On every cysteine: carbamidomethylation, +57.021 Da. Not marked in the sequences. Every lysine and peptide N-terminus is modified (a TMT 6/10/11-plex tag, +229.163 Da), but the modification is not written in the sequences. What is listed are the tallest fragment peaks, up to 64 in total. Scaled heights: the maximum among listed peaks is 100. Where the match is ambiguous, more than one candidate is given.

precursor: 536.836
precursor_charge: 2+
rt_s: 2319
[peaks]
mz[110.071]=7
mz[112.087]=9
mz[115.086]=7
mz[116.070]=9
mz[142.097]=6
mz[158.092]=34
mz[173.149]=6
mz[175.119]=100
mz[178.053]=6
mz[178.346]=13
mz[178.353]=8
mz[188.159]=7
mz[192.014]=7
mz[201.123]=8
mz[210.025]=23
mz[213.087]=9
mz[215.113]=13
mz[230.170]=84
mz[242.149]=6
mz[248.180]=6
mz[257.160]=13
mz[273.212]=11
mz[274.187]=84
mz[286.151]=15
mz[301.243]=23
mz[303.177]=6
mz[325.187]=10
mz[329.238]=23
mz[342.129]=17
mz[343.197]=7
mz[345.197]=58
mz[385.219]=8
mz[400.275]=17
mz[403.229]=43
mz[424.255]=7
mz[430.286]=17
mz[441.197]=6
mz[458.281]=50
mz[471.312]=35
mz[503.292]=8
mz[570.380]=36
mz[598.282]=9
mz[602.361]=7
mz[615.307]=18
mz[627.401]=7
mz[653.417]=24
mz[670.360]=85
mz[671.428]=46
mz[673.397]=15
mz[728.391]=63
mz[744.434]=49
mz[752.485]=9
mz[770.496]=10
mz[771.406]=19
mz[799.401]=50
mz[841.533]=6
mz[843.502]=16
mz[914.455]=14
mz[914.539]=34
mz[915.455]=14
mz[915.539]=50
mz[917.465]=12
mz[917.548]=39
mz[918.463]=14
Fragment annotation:
y1 +R 175.119
y3 +AG 303.177
y5 +TV 503.292
y6 +V 602.361
y7 +A 673.397
y8 +A 744.434
b1 +V 329.238
b2 +A 400.275
b3 +A 471.312
b4 +V 570.380
b5 +T 671.428
b6 +V 770.496
b7 +A 841.533
y1-NH3 158.092
y2-NH3 215.113
y3-NH3 286.151
y4-NH3 385.219
b5-H2O 653.417
b6-H2O 752.485
a1 301.243
AAV internal 242.149
AAVT internal 343.197
imm. R-NH3 112.087
cleaved tag 230.170
Leading candidate: VAAVTVAGR
Est. probability: 99%
Modifications: only the fixed ones
Formula: C44[13C]4H86N13[15N]O13
Monoisotopic mass: 1071.6603 Da
Share of listed intensity explained: 40%
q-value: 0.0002
Measured neutral mass: 1071.657 Da
Probably mixed in: DLPDEVR [z=2] - y2 274.187, y3 403.229, b2 458.281, y5 615.307, b4 670.360, y6 728.391, b5 799.401

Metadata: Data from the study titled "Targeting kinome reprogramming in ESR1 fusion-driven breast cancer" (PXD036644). The study covers Homo sapiens and Mus musculus. The sample: material: patient-derived xenograft tumor; clinical group: ER-positive breast cancer; fraction: 05. Digest: trypsin. Peptides were fragmented with HCD and the spectra were recorded on LTQ Orbitrap.